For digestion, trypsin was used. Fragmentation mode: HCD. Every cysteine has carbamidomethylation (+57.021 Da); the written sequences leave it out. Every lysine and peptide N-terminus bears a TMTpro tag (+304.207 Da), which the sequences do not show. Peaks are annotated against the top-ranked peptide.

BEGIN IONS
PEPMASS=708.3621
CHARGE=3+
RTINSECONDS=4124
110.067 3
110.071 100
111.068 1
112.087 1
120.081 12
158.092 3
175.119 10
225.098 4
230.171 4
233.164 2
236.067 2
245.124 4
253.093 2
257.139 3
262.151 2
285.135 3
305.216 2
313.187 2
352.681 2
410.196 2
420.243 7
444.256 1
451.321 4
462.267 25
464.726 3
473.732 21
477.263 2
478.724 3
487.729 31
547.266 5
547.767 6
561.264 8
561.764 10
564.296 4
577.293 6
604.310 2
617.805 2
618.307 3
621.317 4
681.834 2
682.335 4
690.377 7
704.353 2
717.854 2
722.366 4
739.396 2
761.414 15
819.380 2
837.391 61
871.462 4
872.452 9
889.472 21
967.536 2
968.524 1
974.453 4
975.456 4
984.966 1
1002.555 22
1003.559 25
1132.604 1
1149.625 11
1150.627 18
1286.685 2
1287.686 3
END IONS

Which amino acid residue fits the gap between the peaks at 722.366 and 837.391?
The difference is 115.025, which corresponds to aspartate (D), residue mass 115.027.

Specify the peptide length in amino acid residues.
17 residues long.

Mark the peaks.
175.119  y1 +R
262.151  y2 +S
462.267  y4 +SL
577.293  y5 +D
690.377  y6 +L
761.414  y7 +A
889.472  y8 +Q
1002.555  y9 +I
1149.625  y10 +F
1286.685  y11 +H
420.243  b1 +D
477.263  b2 +G
564.296  b3 +S
621.317  b4 +G
722.366  b5 +T
837.391  b6 +D
974.453  b7 +H
487.729  b7 2+
561.264  b8 2+ +F
617.805  b9 2+ +I
681.834  b10 2+ +Q
158.092  y1-NH3
245.124  y2-NH3
444.256  y4-H2O
871.462  y8-H2O
872.452  y8-NH3
1132.604  y10-NH3
704.353  b5-H2O
819.380  b6-H2O
478.724  b7-H2O 2+
225.098  DH-CO internal
253.093  DH internal
257.139  HF-CO internal
285.135  HF internal
313.187  IQA internal
110.071  imm. H
112.087  imm. R-NH3
120.081  imm. F
305.216  whole tag
561.764  b8 2+ iso1
618.307  b9 2+ iso1
975.456  b7 iso1
1003.559  y9 iso1

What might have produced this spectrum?
DGSGTDHFIQALDSLSR
Estimated confidence: firm
Runners-up: none

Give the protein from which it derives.
Cell division control protein 45 homolog (CDC45, O75419), residues 390 to 406.

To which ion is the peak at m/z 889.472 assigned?
m/z: 889.472 | Ion: y8 | Description: the last 8 residues (QALDSLSR), charge 1+

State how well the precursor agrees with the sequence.
The calculated value is m/z 708.3611, and the resulting error is +1.4 ppm.

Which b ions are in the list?
b1, b2, b3, b4, b5, b6, b7, b8, b9 and b10.